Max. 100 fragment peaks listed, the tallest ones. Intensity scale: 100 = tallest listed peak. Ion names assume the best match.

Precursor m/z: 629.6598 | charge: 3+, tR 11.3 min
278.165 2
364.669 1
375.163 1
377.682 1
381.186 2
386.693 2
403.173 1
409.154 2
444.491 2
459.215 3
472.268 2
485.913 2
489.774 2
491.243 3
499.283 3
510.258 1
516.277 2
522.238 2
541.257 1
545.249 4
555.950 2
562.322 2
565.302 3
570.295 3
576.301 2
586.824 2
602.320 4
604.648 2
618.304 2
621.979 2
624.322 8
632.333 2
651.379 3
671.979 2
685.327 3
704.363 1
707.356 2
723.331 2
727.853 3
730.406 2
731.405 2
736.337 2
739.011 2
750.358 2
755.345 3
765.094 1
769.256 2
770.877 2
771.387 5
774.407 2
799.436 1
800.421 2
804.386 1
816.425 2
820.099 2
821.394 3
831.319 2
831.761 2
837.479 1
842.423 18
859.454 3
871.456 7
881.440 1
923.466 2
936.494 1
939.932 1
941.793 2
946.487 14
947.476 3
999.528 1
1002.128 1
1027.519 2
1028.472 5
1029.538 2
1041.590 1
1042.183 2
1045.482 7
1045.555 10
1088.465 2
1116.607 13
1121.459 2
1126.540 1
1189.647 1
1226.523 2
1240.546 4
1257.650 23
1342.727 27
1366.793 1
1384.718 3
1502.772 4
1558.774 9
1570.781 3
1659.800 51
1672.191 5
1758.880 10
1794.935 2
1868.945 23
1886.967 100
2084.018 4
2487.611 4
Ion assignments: y5 602.320, y6 +K 730.406, y7 +E 859.454, y8 +S 946.487, y9 +V 1045.555, y10 +A 1116.607, y12 +PE 1342.727, y14 +SE 1558.774, y15 +T 1659.800, y16 +V 1758.880, b7 771.387, b8 +A 842.423, b14 1570.781, y9-18 1027.519, y13-17^2 727.853, y14-18^2 770.877, y15-18^2 821.394, b6-18 624.322, b7-17^2 377.682, b9-18 923.466, b11-18^2 570.295, b16-17 1794.935, prec 1886.967, y8+i 947.476
First choice: KVTSEPEAVSEKREIQG
Confidence in the match: 0.99
PTMs: none
Elemental formula: C79H135N23O30

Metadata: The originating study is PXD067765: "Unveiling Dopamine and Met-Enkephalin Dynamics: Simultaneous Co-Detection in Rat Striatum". Source organism: Rattus norvegicus. Sample details: material: striatal slice releasate; extract: C18 microbead capture. No enzymatic digestion preceded the measurement of these peptides. Data acquired on timsTOF Pro 2.